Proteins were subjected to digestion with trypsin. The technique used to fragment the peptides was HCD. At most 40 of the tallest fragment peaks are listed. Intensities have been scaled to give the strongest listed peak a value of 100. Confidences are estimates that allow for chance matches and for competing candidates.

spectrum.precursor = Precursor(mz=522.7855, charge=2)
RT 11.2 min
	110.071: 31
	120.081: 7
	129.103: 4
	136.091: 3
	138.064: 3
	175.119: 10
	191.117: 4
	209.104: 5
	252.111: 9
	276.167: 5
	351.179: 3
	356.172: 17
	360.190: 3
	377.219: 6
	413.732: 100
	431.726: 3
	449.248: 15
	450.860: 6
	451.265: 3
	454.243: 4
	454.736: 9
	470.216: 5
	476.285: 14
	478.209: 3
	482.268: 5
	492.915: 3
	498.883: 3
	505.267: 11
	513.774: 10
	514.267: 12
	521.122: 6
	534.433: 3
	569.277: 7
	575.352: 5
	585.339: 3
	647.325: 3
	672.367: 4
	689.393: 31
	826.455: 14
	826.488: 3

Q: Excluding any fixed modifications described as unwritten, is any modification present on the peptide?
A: No, nothing to report.

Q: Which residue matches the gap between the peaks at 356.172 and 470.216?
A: They sit 114.044 apart, and that matches asparagine (N) (residue mass 114.043).

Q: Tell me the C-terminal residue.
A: Arginine (R)

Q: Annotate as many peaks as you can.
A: [(175.119, "y1"), (276.167, "y2"), (377.219, "y3"), (476.285, "y4"), (575.352, "y5"), (689.393, "y6"), (826.455, "y7"), (413.732, "y7²⁺"), (449.248, "y8²⁺"), (356.172, "b3"), (470.216, "b4"), (569.277, "b5"), (360.190, "y3-NH3"), (672.367, "y6-NH3"), (191.117, "a2"), (513.774, "parent-H2O²⁺"), (514.267, "parent-NH3²⁺"), (209.104, "AH internal"), (252.111, "HN internal"), (351.179, "HNV internal"), (110.071, "imm. H"), (120.081, "imm. F")]

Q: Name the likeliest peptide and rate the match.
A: FAHNVVTTR
ID confidence: 99%
Alternative assignments: none in contention

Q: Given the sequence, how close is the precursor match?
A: Calculated m/z 522.7829 implies an error of +5.0 ppm.

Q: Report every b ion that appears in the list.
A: b3, b4 and b5.